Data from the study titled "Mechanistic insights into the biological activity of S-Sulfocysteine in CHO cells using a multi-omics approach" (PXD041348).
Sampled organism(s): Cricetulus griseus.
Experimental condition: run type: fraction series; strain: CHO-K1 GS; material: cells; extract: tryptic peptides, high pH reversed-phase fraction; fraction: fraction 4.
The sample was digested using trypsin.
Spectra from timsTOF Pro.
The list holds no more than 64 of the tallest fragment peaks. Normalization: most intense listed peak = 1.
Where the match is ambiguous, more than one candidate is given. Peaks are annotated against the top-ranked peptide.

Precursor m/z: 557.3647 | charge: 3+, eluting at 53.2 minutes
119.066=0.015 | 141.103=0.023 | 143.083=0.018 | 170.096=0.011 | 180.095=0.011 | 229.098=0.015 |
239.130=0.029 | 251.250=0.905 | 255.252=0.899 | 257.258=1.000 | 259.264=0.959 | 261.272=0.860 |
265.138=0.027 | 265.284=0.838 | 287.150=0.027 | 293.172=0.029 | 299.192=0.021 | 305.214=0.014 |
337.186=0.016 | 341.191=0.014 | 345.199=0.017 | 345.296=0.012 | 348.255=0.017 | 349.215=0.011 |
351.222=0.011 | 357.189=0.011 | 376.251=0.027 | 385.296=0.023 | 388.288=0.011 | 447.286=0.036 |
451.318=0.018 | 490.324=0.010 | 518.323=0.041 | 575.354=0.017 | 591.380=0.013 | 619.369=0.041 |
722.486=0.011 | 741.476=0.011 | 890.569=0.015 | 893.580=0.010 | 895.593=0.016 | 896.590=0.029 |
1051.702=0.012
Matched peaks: 451.318 y1+ +K[+304.2071], 1051.702 y4+ +PAK[+304.2071], 376.251 b1+ +[+304.2071]-A, 447.286 b2+ +A, 518.323 b3+ +A, 619.369 b4+ +T, 348.255 a1+, 490.324 a3+, 305.214 cleaved tag
Best match: [+304.2071]-AAATPAK[+304.2071]K[+304.2071]
Confidence: high
Mods: a TMTpro tag on the N-terminus, a TMTpro tag on K7 and a TMTpro tag on K8 | Calculated mass: 1669.0708 Da | Matched intensity: 4% | Backbone bonds with an ion: 5 of 7 | Precursor neutral mass: 1669.072 Da | Order taken from the database: P5-K7